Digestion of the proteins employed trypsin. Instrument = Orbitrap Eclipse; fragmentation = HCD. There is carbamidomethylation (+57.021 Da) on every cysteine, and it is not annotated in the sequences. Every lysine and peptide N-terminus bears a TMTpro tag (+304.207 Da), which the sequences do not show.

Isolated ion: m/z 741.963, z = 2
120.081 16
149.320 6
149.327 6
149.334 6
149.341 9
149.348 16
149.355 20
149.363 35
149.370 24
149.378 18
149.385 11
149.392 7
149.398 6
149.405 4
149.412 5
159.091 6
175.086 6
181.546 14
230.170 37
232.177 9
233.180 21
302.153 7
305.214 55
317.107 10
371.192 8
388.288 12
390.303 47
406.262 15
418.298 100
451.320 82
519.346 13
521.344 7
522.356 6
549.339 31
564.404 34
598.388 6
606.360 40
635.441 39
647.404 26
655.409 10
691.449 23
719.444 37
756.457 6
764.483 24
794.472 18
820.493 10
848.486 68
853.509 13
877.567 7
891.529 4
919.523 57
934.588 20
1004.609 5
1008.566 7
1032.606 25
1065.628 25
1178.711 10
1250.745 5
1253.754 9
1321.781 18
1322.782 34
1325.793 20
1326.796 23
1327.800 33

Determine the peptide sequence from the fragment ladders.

Neutral precursor mass: 1481.911 Da, from m/z 741.963 at charge 2+.

The y series is read from the C-terminus and starts from water plus a proton (19.018):
y1 451.320: +432.302 = K(+304.21)
y2 564.404: +113.084 = L/I
y3 635.441: +71.037 = A
y4 764.483: +129.042 = E
y5 877.567: +113.084 = L/I
y6 934.588: +57.021 = G
y7 1065.628: +131.040 = M
Last y ion to whole peptide (MH+): 417.29 = L/I with the terminal +304.21

b ions read from the N-terminal end; the starting point is a proton (1.007):
b1 418.298: +417.291 = L/I with the terminal +304.21
b2 549.339: +131.041 = M
b3 606.360: +57.021 = G
b4 719.444: +113.084 = L/I
b5 848.486: +129.042 = E
b6 919.523: +71.037 = A
b7 1032.606: +113.083 = L/I
(MH+ - H2O) less the final b ion: 432.30 = K(+304.21)

Match = LMGLEALK, mass (calc.) = 1481.914 Da. Telling L from I takes more than these masses.

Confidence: 0.99
Explained peaks: 418.298 = b1; 451.320 = y1; 848.486 = b5; 919.523 = b6; 305.214 = whole tag; 390.303 = a1; 606.360 = b3; 635.441 = y3; 719.444 = b4; 564.404 = y2; 549.339 = b2; 1032.606 = b7; 1065.628 = y7; 764.483 = y4; 691.449 = a4; 934.588 = y6; 820.493 = a5; 371.192 = internal-GLEA; 877.567 = y5; 302.153 = internal-MGL; 521.344 = a2; 1004.609 = a7; 891.529 = a6